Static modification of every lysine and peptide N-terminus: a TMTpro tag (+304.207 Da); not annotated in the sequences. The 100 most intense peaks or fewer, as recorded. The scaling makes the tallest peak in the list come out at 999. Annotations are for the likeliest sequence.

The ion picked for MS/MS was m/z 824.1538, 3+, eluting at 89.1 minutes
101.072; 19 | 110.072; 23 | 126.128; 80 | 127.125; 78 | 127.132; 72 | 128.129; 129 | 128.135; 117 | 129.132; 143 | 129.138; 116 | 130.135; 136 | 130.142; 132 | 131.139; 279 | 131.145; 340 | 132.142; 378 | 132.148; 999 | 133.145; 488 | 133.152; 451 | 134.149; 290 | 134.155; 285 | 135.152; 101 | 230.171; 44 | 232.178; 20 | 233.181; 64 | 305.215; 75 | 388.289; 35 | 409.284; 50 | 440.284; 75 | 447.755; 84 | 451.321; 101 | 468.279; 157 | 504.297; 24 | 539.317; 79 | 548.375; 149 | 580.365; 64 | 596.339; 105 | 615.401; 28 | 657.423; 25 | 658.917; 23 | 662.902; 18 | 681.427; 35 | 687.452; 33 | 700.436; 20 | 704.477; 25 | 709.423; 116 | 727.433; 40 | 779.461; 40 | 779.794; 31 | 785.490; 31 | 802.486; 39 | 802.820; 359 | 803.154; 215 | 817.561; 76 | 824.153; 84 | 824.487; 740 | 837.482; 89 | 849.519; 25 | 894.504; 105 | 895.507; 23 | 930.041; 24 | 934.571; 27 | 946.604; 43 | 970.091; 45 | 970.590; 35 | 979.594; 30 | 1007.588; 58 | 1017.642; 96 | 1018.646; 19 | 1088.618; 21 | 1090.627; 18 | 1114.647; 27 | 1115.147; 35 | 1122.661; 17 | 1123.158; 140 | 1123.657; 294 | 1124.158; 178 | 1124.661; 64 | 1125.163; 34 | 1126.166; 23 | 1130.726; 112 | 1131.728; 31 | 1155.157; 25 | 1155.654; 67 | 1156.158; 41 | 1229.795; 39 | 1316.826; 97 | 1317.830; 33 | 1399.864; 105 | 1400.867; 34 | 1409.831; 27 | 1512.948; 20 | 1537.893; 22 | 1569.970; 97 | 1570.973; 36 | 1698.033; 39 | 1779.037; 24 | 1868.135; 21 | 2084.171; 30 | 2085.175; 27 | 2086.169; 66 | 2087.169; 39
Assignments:
- 451.321: y_1
- 548.375: y_2
- 704.477: y_3
- 817.561: y_4
- 409.284: y_4^2
- 946.604: y_5
- 1017.642: y_6
- 1130.726: y_7
- 1229.795: y_8
- 615.401: y_8^2
- 1316.826: y_9
- 658.917: y_9^2
- 468.279: b_1
- 539.317: b_2
- 596.339: b_3
- 709.423: b_4
- 837.482: b_5
- 894.504: b_6
- 1007.588: b_7
- 687.452: y_3-NH3
- 1399.864: y_10-CH4SO
- 1512.948: y_11-CH4SO
- 1569.970: y_12-CH4SO
- 1698.033: y_13-CH4SO
- 1868.135: y_15-CH4SO
- 1090.627: b_8-CH4SO
- 440.284: a_1
- 681.427: a_4
- 979.594: a_7
- 802.820: p-CH4SO^3
- 824.153: p^3
- 101.072: imm. Q
- 305.215: intact tag
- 126.128: reporter ion
- 127.125: reporter ion
- 127.132: reporter ion
- 128.129: reporter ion
- 128.135: reporter ion
- 129.132: reporter ion
- 129.138: reporter ion
- 130.135: reporter ion
- 130.142: reporter ion
- 131.139: reporter ion
- 131.145: reporter ion
- 132.142: reporter ion
- 132.148: reporter ion
- 133.145: reporter ion
- 133.152: reporter ion
- 134.149: reporter ion
- 134.155: reporter ion
- 135.152: reporter ion
- 803.154: p-CH4SO^3 isotope
- 895.507: b_6 isotope
- 1018.646: y_6 isotope
- 1131.728: y_7 isotope
- 1317.830: y_9 isotope
- 1400.867: y_10-CH4SO isotope
- 1570.973: y_12-CH4SO isotope
Proposed peptides:
1) YAGLQGLM(ox)SVLAEIRPK (confidence 99%)
Modified residues: oxidation on M8 | Molecular formula: C99[13C]14H190N24[15N]4O30S | Monoisotopic mass: 2469.4274 Da | Matched intensity: 74% | Bonds covered: 16 of 16 | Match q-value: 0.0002 | Organism: Mus musculus

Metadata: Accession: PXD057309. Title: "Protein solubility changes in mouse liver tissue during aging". The sample originates from Mus musculus. Proteins were subjected to digestion with trypsin. Instrument = Orbitrap Exploris 480; fragmentation = HCD.